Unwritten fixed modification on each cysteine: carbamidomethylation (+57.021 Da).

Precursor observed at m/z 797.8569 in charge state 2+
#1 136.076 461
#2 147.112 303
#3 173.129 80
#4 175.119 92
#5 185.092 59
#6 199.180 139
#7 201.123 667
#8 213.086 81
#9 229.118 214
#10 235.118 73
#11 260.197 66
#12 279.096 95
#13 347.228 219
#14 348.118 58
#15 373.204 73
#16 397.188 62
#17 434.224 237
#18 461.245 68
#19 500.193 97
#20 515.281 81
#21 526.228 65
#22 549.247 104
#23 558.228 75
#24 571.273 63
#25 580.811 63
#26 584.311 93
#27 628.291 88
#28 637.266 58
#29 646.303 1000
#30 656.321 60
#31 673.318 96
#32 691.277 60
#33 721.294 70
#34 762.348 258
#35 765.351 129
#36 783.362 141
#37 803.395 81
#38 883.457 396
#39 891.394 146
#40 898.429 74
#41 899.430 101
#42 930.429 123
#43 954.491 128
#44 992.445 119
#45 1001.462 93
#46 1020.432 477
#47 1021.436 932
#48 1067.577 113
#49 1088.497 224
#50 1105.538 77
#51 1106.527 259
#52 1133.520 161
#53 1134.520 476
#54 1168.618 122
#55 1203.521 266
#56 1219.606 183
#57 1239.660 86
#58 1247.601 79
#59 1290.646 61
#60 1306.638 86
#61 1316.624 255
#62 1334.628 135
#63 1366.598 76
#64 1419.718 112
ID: DLYDSAFHPDTGEK
P(correct): 99%
Formula: C70H99N17O26 | Calculated monoisotopic mass: 1593.6947 Da | Explained intensity: 37% | Backbone bonds with an ion: 10 of 13 | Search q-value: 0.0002 | From protein: Sideroflexin (g.49915, A0A1B6ESI5) | Protein positions: 72-85
Fragment ions:
#1 136.076 461 = imm(Y)
#2 147.112 303 = y1
#3 173.129 80 = ?
#4 175.119 92 = ?
#5 185.092 59 = ?
#6 199.180 139 = ?
#7 201.123 667 = a2
#8 213.086 81 = ?
#9 229.118 214 = b2
#10 235.118 73 = ?
#11 260.197 66 = ?
#12 279.096 95 = ?
#13 347.228 219 = ?
#14 348.118 58 = ?
#15 373.204 73 = ?
#16 397.188 62 = ?
#17 434.224 237 = y4
#18 461.245 68 = ?
#19 500.193 97 = ?
#20 515.281 81 = ?
#21 526.228 65 = ?
#22 549.247 104 = y5
#23 558.228 75 = ?
#24 571.273 63 = ?
#25 580.811 63 = ?
#26 584.311 93 = ?
#27 628.291 88 = y6-H2O
#28 637.266 58 = ?
#29 646.303 1000 = y6
#30 656.321 60 = ?
#31 673.318 96 = ?
#32 691.277 60 = ?
#33 721.294 70 = ?
#34 762.348 258 = ?
#35 765.351 129 = y7-H2O
#36 783.362 141 = y7
#37 803.395 81 = ?
#38 883.457 396 = ?
#39 891.394 146 = ?
#40 898.429 74 = ?
#41 899.430 101 = ?
#42 930.429 123 = y8
#43 954.491 128 = ?
#44 992.445 119 = ?
#45 1001.462 93 = y9
#46 1020.432 477 = ?
#47 1021.436 932 = ?
#48 1067.577 113 = ?
#49 1088.497 224 = y10
#50 1105.538 77 = ?
#51 1106.527 259 = ?
#52 1133.520 161 = ?
#53 1134.520 476 = ?
#54 1168.618 122 = ?
#55 1203.521 266 = y11
#56 1219.606 183 = ?
#57 1239.660 86 = ?
#58 1247.601 79 = ?
#59 1290.646 61 = ?
#60 1306.638 86 = ?
#61 1316.624 255 = ?
#62 1334.628 135 = ?
#63 1366.598 76 = y12
#64 1419.718 112 = ?

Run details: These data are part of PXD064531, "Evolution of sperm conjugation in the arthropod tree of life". The sample: organism: Cuerna striata; material: spermatostyles (pooled from several males); extract: SDS-PAGE gel slice, in-gel tryptic digest; fraction: gel slice 4. For digestion, trypsin was used. The instrument was Orbitrap Fusion Lumos.